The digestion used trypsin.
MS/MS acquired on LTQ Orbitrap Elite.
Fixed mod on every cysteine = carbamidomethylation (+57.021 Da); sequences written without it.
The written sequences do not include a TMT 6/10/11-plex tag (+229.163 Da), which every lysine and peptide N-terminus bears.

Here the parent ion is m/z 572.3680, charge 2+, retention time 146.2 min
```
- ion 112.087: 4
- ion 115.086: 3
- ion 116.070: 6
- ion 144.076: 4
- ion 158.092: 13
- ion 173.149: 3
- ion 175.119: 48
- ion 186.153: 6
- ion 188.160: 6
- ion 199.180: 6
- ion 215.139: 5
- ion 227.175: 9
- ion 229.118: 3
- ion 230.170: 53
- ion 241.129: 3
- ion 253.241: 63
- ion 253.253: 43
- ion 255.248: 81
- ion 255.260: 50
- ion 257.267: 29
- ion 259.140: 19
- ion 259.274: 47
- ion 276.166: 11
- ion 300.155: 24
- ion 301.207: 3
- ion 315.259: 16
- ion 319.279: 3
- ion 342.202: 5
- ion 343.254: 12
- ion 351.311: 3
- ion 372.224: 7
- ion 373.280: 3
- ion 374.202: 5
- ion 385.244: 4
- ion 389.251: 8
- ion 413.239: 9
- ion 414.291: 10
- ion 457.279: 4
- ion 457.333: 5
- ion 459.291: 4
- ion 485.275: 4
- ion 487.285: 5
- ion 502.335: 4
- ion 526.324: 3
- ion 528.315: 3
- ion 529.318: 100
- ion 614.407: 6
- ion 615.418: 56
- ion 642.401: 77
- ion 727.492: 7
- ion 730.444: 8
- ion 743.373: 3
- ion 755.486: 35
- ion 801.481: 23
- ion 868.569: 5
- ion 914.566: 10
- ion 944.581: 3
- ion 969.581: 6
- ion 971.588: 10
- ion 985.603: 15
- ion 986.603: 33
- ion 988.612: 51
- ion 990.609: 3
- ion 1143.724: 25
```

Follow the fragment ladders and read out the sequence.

The precursor at m/z 572.3680 with charge 2+ has a neutral mass of 1142.721 Da.

The y-ion series, read from the C-terminus, with a start of 19.018 (water plus a proton):
y1 175.119: +156.101 = R
y2 276.166: +101.047 = T
y3 389.251: +113.085 = L/I
y4 502.335: +113.084 = L/I
y5 615.418: +113.083 = L/I
y6 730.444: +115.026 = D
y7 801.481: +71.037 = A
Whole peptide (MH+) minus the last y ion: 342.25 = L/I with the terminal +229.16

b ions: N-terminus first, starting mass one proton (1.007):
b1 343.254: +342.247 = L/I with the terminal +229.16
b2 414.291: +71.037 = A
b3 529.318: +115.027 = D
b4 642.401: +113.083 = L/I
b5 755.486: +113.085 = L/I
b6 868.569: +113.083 = L/I
The gap from the last b ion to the whole peptide (MH+, less water) is 257.15, which corresponds to a gap that fits R + T (order open)

Result: LADLLLTR, 1142.723 Da (calculated). The masses do not tell L from I, so that choice is not read from the ladders.

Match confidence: very strong, 99%
Annotated peaks: y_1 +R at 175.119; y_2 +T at 276.166; y_3 +L at 389.251; y_4 +L at 502.335; y_5 +L at 615.418; y_6 +D at 730.444; y_7 +A at 801.481; b_1 +L at 343.254; b_2 +A at 414.291; b_3 +D at 529.318; b_4 +L at 642.401; b_5 +L at 755.486; b_6 +L at 868.569; y_1-NH3 at 158.092; y_2-NH3 at 259.140; y_3-NH3 at 372.224; a_1 at 315.259; a_4 at 614.407; a_5 at 727.492; p at 1143.724; internal-ADL at 300.155; internal-DLL at 342.202; internal-ADLL at 413.239; immonium R-NH3 at 112.087; cleaved tag at 230.170